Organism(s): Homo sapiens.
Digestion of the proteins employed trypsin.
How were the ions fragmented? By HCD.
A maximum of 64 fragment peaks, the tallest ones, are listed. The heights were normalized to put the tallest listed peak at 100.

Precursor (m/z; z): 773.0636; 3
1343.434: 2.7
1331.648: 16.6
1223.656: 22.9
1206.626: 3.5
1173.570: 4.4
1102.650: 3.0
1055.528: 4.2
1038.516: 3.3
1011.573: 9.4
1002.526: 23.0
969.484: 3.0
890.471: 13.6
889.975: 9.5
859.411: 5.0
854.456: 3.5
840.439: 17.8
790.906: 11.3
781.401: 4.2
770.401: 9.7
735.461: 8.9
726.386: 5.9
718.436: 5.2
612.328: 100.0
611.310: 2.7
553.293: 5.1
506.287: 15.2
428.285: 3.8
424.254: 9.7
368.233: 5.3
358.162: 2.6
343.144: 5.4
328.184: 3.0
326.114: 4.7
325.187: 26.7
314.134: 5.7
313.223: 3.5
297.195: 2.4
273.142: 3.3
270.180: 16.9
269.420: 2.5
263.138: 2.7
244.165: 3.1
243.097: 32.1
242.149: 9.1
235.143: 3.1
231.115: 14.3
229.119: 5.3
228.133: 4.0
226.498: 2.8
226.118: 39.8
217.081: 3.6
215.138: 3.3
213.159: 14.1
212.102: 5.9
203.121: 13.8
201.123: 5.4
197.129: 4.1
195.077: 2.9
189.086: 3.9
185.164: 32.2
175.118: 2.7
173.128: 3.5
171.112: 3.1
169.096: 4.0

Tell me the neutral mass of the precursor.
2316.169 Da, found by subtracting 1.00728 from the m/z and multiplying the difference by 3.

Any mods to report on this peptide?
Yes, the peptide carries acetylation on the N-terminus.

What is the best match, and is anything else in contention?
(+42.01)-AEAPQVVEIDPDFEPLPRPR (confidence 99%)

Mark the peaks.
169.096 is internal AP, 175.118 is y1, 201.123 is internal VE-28, 226.118 is internal PQ, 228.133 is internal QV, 229.119 is internal VE, 243.097 is b2, 314.134 is b3, 325.187 is internal PQV, 328.184 is internal VVE, 358.162 is internal EID, 368.233 is y6(2+), 424.254 is internal PQVV, 506.287 is y8(2+), 553.293 is internal PQVVE, 612.328 is y10(2+), 718.436 is y6-17, 726.386 is y12(2+), 735.461 is y6, 790.906 is y13(2+), 840.439 is y14(2+), 889.975 is y15(2+), 890.471 is y15(2+) isotope, 1002.526 is y17(2+), 1011.573 is y8, 1173.570 is b11-18, 1206.626 is y10-17, 1223.656 is y10

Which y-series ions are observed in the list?
y1, y6, y8, y10, y12, y13, y14, y15 and y17.